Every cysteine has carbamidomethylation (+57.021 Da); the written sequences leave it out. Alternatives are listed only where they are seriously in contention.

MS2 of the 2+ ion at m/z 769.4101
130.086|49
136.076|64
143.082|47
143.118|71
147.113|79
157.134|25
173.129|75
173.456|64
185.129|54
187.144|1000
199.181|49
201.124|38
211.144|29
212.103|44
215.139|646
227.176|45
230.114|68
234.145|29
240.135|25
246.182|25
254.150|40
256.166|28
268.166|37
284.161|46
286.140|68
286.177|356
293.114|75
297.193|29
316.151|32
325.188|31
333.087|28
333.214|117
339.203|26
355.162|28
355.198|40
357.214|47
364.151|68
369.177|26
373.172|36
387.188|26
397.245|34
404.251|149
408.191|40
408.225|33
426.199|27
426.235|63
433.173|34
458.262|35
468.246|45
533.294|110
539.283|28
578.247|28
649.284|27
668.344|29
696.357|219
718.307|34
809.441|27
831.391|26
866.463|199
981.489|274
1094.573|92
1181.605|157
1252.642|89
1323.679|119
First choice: TLAASIDGIYEASVK (confidence 99%)
Monoisotopic mass: 1536.8035 Da | Mass error: +1.4 ppm | Protein's organism: Fusobacterium nucleatum | Neutral mass: 1536.806 Da | Residues whose order the peaks leave open: T1-L2
Ions assigned:
a2: 187.144
b2: 215.139
b3: 286.177
y9: 981.489
y6: 696.357
y8: 866.463
y11: 1181.605
y4: 404.251
y13: 1323.679
y3: 333.214
y5: 533.294
y10: 1094.573
y12: 1252.642
y1: 147.113
internal YE: 293.114
internal SI-CO: 173.129
internal AAS: 230.114
internal IDG: 286.140
internal YEA: 364.151
Imm-Y: 136.076
b5-H2O: 426.235
internal LA: 185.129
y1-NH3: 130.086
internal AA: 143.082
b4: 357.214
internal AAS-H2O: 212.103
internal SI: 201.124
b3-H2O: 268.166
internal SIDG: 373.172
internal SID: 316.151
internal LAA: 256.166
y7: 809.441
internal ASID: 387.188
b4-H2O: 339.203
y2: 246.182
internal LA-CO: 157.134

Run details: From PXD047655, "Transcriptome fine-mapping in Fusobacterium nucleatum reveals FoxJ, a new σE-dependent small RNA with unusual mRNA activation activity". Organism(s): Fusobacterium nucleatum subsp. nucleatum ATCC 23726. The sample: strain: ATCC 23726; material: cells; genome: NZ_CP028109.1. Proteins were cut into peptides with trypsin. Data were collected with HCD fragmentation on Orbitrap Fusion.